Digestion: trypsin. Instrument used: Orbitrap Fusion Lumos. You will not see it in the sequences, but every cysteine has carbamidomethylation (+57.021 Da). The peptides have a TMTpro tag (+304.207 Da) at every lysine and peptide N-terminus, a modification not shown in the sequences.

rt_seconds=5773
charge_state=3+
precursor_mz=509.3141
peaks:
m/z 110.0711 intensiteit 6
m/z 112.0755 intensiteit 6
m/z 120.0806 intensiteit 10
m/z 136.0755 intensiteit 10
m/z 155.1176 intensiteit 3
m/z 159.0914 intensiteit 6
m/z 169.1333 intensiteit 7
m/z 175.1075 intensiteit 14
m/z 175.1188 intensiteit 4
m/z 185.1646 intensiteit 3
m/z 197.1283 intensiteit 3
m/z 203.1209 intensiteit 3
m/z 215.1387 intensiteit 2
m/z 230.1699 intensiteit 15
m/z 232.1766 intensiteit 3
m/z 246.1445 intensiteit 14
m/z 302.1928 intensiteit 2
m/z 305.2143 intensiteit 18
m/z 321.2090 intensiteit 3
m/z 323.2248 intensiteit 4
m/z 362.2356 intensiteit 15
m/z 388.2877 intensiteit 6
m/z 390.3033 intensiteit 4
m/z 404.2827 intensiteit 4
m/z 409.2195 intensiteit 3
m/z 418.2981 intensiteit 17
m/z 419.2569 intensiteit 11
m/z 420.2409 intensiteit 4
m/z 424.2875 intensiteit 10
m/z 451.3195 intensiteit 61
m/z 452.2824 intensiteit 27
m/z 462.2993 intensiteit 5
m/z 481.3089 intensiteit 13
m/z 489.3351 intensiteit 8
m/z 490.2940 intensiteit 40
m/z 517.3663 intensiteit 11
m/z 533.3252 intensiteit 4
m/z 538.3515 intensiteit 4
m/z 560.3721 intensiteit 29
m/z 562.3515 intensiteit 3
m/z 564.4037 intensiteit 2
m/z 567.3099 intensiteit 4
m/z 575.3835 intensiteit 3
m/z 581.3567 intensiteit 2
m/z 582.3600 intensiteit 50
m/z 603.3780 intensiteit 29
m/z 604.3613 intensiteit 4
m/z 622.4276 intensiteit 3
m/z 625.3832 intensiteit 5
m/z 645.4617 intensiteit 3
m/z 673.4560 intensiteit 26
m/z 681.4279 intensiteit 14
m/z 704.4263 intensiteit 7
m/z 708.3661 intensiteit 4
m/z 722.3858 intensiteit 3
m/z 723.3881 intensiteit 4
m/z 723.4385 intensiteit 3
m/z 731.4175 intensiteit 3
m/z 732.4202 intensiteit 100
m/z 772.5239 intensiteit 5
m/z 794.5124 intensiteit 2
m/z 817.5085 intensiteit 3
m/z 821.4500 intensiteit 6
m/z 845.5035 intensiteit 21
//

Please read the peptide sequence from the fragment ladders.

Precursor neutral mass is 1524.920 Da (m/z 509.3141, charge state 3+).

y ladder as read from the C-terminus, with water plus a proton (19.018) as the base:
y1 451.3195: +432.3017 = K(+304.21)
y2 582.3600: +131.0405 = M
y3 681.4279: +99.0679 = V
y4 794.5124: +113.0845 = L/I
From the last y ion to the intact peptide (MH+): 731.42 = residues left unassigned

Take a proton (1.007) as the start and read the b series from the N-terminus:
b1 419.2569: +418.2496 = N with the terminal +304.21
b2 490.2940: +71.0371 = A
b3 603.3780: +113.0840 = L/I
b4 732.4202: +129.0422 = E
b5 845.5035: +113.0833 = L/I
Remaining mass between the last b ion and MH+ - H2O: 662.41 = residues left unassigned

We match the spectrum to NALEIVMK, calculated mass 1524.919 Da. The masses do not tell L from I, so that choice is not read from the ladders.

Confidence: near certain, 99%
Interpreted peaks:
| m/z | ion |
|---|---|
| 732.4202 | b(4) |
| 451.3195 | y(1) |
| 582.3600 | y(2) |
| 490.2940 | b(2) |
| 603.3780 | b(3) |
| 845.5035 | b(5) |
| 305.2143 | tag ion |
| 681.4279 | y(3) |
| 419.2569 | b(1) |
| 704.4263 | a(4) |
| 462.2993 | a(2) |
| 575.3835 | a(3) |
| 817.5085 | a(5) |
| 794.5124 | y(4) |